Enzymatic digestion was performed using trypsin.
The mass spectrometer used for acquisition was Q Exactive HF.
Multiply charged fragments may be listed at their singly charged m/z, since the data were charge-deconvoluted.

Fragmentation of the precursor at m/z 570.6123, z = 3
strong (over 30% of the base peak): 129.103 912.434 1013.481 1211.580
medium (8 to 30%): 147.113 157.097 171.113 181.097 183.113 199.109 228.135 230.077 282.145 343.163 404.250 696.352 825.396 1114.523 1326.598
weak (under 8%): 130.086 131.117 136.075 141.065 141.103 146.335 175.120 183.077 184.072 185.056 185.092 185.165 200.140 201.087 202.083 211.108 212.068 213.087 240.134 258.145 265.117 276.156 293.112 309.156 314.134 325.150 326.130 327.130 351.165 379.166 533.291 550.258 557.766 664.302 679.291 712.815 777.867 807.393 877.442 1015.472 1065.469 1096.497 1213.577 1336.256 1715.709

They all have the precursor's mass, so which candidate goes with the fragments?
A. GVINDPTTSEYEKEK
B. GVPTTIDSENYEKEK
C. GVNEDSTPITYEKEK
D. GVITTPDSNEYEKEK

A.

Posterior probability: 99%
Peak identities: 147.113 = y1, 276.156 = y2, 404.250 = y3, 533.291 = y4, 696.352 = y5, 825.396 = y6, 912.434 = y7, 1013.481 = y8, 1114.523 = y9, 557.766 = y9 2+, 1211.580 = y10, 1326.598 = y11, 157.097 = b2, 130.086 = y1-NH3, 258.145 = y2-H2O, 807.393 = y6-H2O, 129.103 = a2, 171.113 = internal PT-CO, 181.097 = internal PT-H2O, 185.092 = internal DP-CO, 199.109 = internal PT, 200.140 = internal IN-CO, 202.083 = internal ND-CO, 213.087 = internal DP, 228.135 = internal IN, 230.077 = internal ND, 265.117 = internal EY-CO, 293.112 = internal EY, 314.134 = internal DPT, 327.130 = internal NDP, 343.163 = internal IND, 679.291 = internal PTTSEY, 136.075 = imm. Y